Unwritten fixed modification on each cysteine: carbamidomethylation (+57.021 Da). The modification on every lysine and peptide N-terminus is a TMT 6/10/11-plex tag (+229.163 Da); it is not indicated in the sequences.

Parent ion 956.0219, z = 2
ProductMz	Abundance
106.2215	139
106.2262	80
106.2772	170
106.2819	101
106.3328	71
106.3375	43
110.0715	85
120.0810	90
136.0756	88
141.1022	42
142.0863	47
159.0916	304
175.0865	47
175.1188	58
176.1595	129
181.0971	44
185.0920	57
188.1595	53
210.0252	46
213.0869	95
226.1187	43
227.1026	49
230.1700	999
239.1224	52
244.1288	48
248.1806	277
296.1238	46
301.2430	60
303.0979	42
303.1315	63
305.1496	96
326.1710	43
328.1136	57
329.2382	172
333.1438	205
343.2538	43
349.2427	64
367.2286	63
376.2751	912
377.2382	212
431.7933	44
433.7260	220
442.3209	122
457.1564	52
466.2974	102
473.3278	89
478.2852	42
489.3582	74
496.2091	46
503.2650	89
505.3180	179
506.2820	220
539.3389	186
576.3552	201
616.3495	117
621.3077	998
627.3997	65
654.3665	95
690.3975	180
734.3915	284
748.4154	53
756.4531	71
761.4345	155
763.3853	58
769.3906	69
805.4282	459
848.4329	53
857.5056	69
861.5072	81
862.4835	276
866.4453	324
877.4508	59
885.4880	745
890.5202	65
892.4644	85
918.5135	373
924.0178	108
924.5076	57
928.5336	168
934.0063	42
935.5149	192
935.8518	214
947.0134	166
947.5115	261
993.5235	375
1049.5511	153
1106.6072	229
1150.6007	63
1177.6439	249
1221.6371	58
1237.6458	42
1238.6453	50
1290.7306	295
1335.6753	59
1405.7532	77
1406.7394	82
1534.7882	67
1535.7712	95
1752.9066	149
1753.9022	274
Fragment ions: 120.08 [F immonium]; 230.17 [tag ion]; 349.24 [a1]; 376.28 [y1]; 377.24 [b1]; 478.29 [a2]; 505.32 [y2]; 506.28 [b2]; 576.36 [y3]; 621.31 [b3]; 690.40 [y4]; 734.39 [b4]; 761.43 [y5]; 805.43 [b5]; 862.48 [y6]; 890.52 [a6]; 918.51 [b6]; 947.01 [precursor-18(2+)]; 947.51 [precursor-17(2+)]; 993.52 [y7]; 1049.55 [b7]; 1106.61 [y8]; 1150.60 [b8]; 1177.64 [y9]; 1221.64 [b9]; 1290.73 [y10]; 1335.68 [b10]; 1405.75 [y11]; 1534.79 [y12]; 1535.77 [b12]
Plausible peptides:
* FEDIAIMTANAQ[Deamidated]K	near certain, 99%
Formula: C79[13C]8H141N17[15N]2O26S; Precursor error: +3.5 ppm; Explained intensity: 51%; Backbone bonds with an ion: 12 of 12; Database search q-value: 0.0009; Protein: Iron-containing alcohol dehydrogenase (DQK91_21595, A0A6P1Z9T4); Location: 357-369; Measured neutral mass: 1910.029 Da

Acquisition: Derived from Oceanidesulfovibrio marinus. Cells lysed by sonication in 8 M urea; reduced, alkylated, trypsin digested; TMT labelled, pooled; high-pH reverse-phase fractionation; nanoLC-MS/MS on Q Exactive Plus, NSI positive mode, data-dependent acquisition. Experimental condition: run type: fraction series; strain: CS1; material: cells. The proteins underwent trypsin digestion. Note that the data were acquired on Q Exactive Plus with HCD fragmentation.